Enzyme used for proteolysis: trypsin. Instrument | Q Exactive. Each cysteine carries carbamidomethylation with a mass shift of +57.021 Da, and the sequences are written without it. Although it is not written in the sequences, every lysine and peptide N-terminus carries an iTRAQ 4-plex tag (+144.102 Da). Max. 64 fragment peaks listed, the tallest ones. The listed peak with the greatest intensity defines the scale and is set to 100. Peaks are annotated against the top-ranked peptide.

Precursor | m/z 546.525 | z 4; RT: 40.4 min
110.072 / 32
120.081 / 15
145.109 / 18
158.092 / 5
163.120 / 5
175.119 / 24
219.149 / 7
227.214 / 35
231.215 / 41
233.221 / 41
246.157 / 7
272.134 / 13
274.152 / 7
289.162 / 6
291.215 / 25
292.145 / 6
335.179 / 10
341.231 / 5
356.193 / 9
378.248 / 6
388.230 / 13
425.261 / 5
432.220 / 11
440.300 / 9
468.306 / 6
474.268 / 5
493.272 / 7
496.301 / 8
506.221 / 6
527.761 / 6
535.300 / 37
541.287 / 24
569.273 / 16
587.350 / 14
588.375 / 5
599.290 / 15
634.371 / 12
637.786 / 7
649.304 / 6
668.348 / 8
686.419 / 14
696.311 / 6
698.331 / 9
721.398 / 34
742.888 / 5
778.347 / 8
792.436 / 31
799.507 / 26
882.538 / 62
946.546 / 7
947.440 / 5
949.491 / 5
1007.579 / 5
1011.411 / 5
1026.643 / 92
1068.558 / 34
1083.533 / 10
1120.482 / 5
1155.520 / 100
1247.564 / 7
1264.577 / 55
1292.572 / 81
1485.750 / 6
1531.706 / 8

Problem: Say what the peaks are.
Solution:
b9	1155.520
b10	1292.572
a10	1264.577
y4	535.300
y6	721.398
imm H	110.072
y7	792.436
a4	541.287
y1	175.119
whole tag	145.109
b4	569.273
imm F	120.081
b15 3+	599.290
y3	388.230
y2-NH3	272.134
y5	634.371
b3	432.220
b5	698.331
b13-H2O	1531.706
b1	274.152
a1	246.157
b10-H2O 2+	637.786
y2	289.162
y13	1485.750
y1-NH3	158.092

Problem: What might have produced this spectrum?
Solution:
* ETGHEADRDHVASVFVNR (confident)
Looks chimeric with: M(ox)LVLTPTR, 2+, precursor 545.83. Ions: y4 474.268, y5 587.350, y6 686.419, y7 799.507